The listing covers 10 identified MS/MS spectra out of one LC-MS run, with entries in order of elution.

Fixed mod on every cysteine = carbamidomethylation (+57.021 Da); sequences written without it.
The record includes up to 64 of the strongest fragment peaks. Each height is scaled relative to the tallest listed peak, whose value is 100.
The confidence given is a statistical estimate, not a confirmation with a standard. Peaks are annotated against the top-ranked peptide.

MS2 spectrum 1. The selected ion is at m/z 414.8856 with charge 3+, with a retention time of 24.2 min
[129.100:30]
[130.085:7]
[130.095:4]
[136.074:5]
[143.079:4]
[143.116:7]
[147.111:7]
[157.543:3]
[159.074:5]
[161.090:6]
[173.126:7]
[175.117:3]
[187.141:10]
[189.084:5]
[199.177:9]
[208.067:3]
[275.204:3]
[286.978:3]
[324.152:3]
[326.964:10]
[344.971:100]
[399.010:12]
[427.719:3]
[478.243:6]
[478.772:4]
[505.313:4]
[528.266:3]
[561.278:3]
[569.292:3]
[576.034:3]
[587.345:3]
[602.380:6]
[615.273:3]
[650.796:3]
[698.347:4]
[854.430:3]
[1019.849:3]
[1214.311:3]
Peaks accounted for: 147.111 y1 +K; 275.204 y2 +K; 698.347 y5 +EM(ox)F; 854.430 y7 +GV; 427.719 y7++; 478.243 y8++ +T; 189.084 b2 +ST; 129.100 y1-H2O; 130.085 y1-NH3; 569.292 y10-H2O++; 161.090 a2
Top hit: STVTGVEM(ox)FKK [confident]
Calculated mass: 1241.6326 Da | Mass error: +1.9 ppm | Bonds covered: 6 of 10 | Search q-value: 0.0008 | Observed mass: 1241.635 Da

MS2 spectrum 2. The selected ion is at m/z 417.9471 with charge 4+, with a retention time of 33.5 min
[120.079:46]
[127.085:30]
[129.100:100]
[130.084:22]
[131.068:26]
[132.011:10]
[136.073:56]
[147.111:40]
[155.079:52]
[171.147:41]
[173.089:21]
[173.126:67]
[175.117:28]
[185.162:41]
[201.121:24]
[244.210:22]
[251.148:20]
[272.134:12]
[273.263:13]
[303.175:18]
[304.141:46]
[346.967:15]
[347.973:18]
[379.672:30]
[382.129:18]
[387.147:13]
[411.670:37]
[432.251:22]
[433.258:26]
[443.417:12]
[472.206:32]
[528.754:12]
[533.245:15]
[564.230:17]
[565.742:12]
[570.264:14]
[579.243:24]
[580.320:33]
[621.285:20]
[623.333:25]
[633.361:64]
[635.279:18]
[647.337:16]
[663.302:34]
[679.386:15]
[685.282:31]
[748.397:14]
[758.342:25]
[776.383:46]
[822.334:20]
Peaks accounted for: 147.111 y1 +K; 685.282 y5; 822.334 y6 +H; 411.670 y6++; 533.245 y12+++; 472.206 b4; 635.279 b5 +Y; 129.100 y1-H2O; 130.084 y1-NH3; 758.342 y6-CH4SO; 379.672 y6-CH4SO++; 173.089 a2; 382.129 internal-HED; 564.230 internal-ERDY; 120.079 imm(F); 136.073 imm(Y)
Top hit: AERDYVIHEDFM(ox)K [confident]
Calculated mass: 1667.7614 Da | Mass error: -1.2 ppm | Bonds covered: 6 of 12 | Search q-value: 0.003 | Observed mass: 1667.759 Da

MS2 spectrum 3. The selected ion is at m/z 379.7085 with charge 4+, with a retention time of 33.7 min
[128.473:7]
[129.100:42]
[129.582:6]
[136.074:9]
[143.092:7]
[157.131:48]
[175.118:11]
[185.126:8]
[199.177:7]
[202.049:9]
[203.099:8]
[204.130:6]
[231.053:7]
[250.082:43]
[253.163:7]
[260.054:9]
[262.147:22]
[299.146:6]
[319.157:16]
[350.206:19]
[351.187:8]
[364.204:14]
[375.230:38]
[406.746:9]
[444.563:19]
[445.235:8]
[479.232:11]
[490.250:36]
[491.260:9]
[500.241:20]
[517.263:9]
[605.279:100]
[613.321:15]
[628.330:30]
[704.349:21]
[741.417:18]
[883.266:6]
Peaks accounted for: 175.118 y1 +R; 262.147 y2 +S; 375.230 y3 +L; 490.250 y4 +D; 605.279 y5 +D; 704.349 y6 +V; 444.563 y11+++; 185.126 b2 +AL; 157.131 a2; 500.241 internal-LRDD
Top hit: ALLRDDKVDDLSR [confident]
Calculated mass: 1514.8053 Da | Mass error: -0.2 ppm | Bonds covered: 7 of 12 | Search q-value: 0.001 | Observed mass: 1514.805 Da

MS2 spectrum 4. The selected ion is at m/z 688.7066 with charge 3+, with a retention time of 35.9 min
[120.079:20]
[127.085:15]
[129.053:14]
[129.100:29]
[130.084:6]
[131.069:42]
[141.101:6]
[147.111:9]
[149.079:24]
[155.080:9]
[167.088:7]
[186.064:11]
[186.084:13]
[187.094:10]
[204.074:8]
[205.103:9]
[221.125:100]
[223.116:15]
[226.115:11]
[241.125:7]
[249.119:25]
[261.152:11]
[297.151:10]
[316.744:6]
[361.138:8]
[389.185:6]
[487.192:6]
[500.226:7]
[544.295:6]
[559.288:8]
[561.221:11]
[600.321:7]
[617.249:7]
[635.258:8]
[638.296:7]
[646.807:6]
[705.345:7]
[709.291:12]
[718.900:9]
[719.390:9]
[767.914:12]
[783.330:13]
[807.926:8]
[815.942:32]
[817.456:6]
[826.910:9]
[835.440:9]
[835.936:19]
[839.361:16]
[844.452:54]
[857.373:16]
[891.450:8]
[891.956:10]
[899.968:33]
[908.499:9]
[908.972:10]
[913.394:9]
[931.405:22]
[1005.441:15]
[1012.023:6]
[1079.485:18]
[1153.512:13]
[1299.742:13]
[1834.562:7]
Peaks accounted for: 147.111 y1 +K; 261.152 y2 +N; 718.900 y12++; 815.942 y14++ +PP; 844.452 y15++ +G; 249.119 b2 +TF; 129.100 y1-H2O; 130.084 y1-NH3; 600.321 y5-NH3; 835.440 y15-H2O++; 835.936 y15-NH3++; 899.968 y16-NH3++; 221.125 a2; 389.185 internal-GPPH; 120.079 imm(F)
Top hit: TFQGPPHGIQVERDKLNK [fairly confident]
Calculated mass: 2063.0912 Da | Mass error: +3.3 ppm | Bonds covered: 6 of 17 | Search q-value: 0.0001 | Observed mass: 2063.098 Da

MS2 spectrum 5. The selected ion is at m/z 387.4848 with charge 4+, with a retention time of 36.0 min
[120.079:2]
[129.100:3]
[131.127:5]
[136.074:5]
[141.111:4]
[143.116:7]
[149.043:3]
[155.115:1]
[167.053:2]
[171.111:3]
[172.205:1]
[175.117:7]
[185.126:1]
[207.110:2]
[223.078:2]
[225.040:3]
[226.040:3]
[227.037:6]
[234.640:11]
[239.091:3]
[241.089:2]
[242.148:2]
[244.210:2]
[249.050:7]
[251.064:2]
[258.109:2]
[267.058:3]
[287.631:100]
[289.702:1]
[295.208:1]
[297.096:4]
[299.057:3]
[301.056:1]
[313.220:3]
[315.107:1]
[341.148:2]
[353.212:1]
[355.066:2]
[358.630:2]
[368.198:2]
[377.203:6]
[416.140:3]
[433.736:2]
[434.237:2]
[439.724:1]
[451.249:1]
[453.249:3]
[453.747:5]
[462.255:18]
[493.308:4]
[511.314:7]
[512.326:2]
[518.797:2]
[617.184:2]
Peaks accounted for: 175.117 y1 +R; 234.640 y3++ +HR; 377.203 y6++ +AVD; 462.255 y8++ +GI; 518.797 y9++ +I; 313.220 b3 +KLA; 511.314 b5 +PT; 451.249 y3-NH3; 368.198 y6-H2O++; 453.249 y8-H2O++; 453.747 y8-NH3++; 295.208 b3-H2O; 493.308 b5-H2O; 242.148 internal-GIA
Top hit: KLAPTIGIAVDHRR [fairly confident]
Calculated mass: 1545.9103 Da | Mass error: -0.2 ppm | Bonds covered: 6 of 13 | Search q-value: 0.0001 | Observed mass: 1545.910 Da

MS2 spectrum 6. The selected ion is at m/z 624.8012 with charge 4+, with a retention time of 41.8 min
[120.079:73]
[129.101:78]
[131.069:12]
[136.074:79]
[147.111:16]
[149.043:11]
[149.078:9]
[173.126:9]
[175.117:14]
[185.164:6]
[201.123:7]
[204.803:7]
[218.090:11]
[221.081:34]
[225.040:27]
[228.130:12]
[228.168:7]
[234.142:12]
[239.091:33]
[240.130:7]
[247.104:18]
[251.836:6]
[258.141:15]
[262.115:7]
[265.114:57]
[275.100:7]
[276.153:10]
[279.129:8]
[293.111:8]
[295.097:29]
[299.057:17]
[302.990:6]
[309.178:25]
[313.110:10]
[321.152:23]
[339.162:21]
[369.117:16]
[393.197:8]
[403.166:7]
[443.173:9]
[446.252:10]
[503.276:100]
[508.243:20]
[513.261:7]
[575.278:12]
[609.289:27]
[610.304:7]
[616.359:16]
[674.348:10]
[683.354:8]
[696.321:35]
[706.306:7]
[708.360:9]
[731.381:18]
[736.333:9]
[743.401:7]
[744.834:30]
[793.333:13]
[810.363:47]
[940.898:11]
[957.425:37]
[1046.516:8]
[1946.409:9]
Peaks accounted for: 147.111 y1 +K; 276.153 y2 +E; 446.252 y4 +GL; 503.276 y5 +G; 616.359 y6 +I; 731.381 y7 +D; 228.168 b2 +VK; 575.278 b5 +AM(ox)E; 674.348 b6 +V; 1046.516 b9 +DEK; 744.834 b13++; 940.898 b16++ +YND; 129.101 y1-H2O; 258.141 y2-H2O; 736.333 b13-NH3++; 228.130 internal-IGG; 443.173 internal-PTED; 136.074 imm(Y)
Top hit: VKAM(ox)EVDEKPTEDYNDIGGLEK [confident]
Calculated mass: 2495.1738 Da | Mass error: +0.8 ppm | Bonds covered: 11 of 21 | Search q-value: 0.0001 | Observed mass: 2495.176 Da
Likely also present: EYFNSTGFER (2+, m/z 625.28): 175.117 y1; 293.111 b2; 508.243 y4; 609.289 y5; 696.321 y6; 810.363 y7; 957.425 y8

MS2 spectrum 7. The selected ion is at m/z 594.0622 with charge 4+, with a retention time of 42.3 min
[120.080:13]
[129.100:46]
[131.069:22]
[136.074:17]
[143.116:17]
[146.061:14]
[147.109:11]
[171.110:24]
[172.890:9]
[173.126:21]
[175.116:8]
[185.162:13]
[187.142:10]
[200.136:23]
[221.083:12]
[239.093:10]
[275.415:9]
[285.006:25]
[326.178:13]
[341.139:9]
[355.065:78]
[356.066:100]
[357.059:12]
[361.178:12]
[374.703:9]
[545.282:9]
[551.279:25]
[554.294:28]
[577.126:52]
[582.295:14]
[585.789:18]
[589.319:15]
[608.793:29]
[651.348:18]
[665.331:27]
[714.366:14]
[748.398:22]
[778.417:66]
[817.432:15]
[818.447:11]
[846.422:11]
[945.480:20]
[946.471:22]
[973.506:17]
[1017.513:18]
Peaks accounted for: 175.116 y1 +R; 361.178 y3 +GE; 973.506 y9; 551.279 y11++ +GA; 608.793 y12++ +D; 665.331 y13++ +L; 846.422 b8; 945.480 b9 +V; 173.126 a2
Top hit: VTVSKDDTVVLDGAGDKQAIGER [fairly confident]
Calculated mass: 2372.2183 Da | Mass error: +0.6 ppm | Bonds covered: 8 of 22 | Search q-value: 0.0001 | Observed mass: 2372.220 Da

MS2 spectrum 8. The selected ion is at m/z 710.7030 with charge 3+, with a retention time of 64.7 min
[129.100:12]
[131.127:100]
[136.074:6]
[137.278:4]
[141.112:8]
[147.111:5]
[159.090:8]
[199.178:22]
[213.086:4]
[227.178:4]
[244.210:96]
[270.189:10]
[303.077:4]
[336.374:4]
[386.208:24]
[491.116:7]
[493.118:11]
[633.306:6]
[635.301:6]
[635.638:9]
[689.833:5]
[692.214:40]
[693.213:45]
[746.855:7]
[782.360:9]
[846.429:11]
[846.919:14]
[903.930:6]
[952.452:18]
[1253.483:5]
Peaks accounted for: 386.208 y4; 633.306 y11++; 689.833 y12++ +L; 746.855 y13++ +N; 782.360 y14++ +A; 846.429 y15++ +K; 903.930 y16++ +D; 952.452 y17++ +P; 227.178 b2 +LI; 199.178 a2
Top hit: LIPDKANLGFRFPCDGPGR [fairly confident]
Calculated mass: 2129.0840 Da | Mass error: +1.5 ppm | Bonds covered: 8 of 18 | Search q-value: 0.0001 | Observed mass: 2129.087 Da

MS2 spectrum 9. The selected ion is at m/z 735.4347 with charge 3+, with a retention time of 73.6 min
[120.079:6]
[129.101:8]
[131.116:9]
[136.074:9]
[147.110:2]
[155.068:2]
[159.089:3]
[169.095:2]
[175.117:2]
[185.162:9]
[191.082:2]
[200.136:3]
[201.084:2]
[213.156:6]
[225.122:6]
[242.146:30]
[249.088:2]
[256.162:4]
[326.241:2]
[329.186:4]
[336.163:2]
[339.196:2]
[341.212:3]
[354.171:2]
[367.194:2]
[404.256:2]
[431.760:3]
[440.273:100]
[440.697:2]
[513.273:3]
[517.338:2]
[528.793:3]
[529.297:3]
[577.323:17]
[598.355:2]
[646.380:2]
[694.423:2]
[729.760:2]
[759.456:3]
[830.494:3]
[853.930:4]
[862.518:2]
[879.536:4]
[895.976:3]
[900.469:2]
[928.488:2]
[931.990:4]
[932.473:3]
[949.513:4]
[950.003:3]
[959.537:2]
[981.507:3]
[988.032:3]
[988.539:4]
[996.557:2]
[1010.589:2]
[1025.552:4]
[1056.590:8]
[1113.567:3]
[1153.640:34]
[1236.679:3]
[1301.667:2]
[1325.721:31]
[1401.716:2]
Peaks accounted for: 175.117 y1 +R; 329.186 y3 +PG; 879.536 y8; 440.273 y8++; 996.557 y18++; 213.156 b2 +VI; 326.241 b3 +L; 1010.589 b9; 1325.721 b12 +SLD; 694.423 y6-NH3; 862.518 y8-NH3; 431.760 y8-NH3++; 895.976 y16-NH3++; 988.032 y18-NH3++; 185.162 a2; 729.760 p-NH3+++; 169.095 internal-PA; 513.273 internal-NRIE; 988.539 y18-NH3++ isotope
Top hit: VILATNRIESLDPALLRPGR [fairly confident]
Calculated mass: 2203.2801 Da | Mass error: +1.0 ppm | Bonds covered: 6 of 19 | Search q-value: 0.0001 | Observed mass: 2203.282 Da
Likely also present: IQVGVFSATM(ox)PPEALEITRK (3+, m/z 735.07): 147.110 y1; 242.146 b2; 341.212 b3; 404.256 y3; 517.338 y4; 646.380 y5; 759.456 y6; 830.494 y7; 959.537 y8; 1056.590 y9; 1153.640 y10; 1401.716 y12

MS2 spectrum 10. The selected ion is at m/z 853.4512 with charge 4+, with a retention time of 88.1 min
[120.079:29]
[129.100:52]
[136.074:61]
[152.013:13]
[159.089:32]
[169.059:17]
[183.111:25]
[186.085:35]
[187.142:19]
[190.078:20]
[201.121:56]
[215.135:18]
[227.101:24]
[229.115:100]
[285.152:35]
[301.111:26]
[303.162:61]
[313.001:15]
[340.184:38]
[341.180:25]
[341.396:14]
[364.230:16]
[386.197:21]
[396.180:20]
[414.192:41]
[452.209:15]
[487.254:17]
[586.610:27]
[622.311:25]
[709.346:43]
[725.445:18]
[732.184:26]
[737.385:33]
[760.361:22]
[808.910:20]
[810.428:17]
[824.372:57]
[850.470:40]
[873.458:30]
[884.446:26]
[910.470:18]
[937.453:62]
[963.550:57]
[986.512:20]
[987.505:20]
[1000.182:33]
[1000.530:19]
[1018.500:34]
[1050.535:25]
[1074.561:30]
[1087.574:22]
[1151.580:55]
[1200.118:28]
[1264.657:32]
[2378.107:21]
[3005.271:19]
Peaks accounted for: 452.209 y4; 622.311 y6 +GI; 709.346 y7 +S; 824.372 y8 +D; 937.453 y9 +I; 1050.535 y10 +I; 1151.580 y11 +T; 1264.657 y12 +L; 229.115 b2 +LD; 414.192 b4 +GQ; 129.100 y1-H2O; 873.458 y9-CH4SO; 396.180 b4-H2O; 201.121 a2; 386.197 a4; 301.111 internal-DGQ; 340.184 internal-PEL; 341.180 internal-PDK; 364.230 internal-IHI; 737.385 internal-PELFIH; 120.079 imm(F)
Top hit: LDGQPELFIHIIPDKTNNTLTIIDSGIGM(ox)TK [fairly confident]
Calculated mass: 3409.7803 Da | Mass error: -1.4 ppm | Bonds covered: 10 of 30 | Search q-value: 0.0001 | Observed mass: 3409.776 Da

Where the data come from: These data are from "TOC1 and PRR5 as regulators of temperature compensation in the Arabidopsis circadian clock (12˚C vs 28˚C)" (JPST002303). Species sampled: Arabidopsis thaliana. Protease: trypsin. Fragmentation was carried out by HCD, with Orbitrap Exploris 480 as the instrument.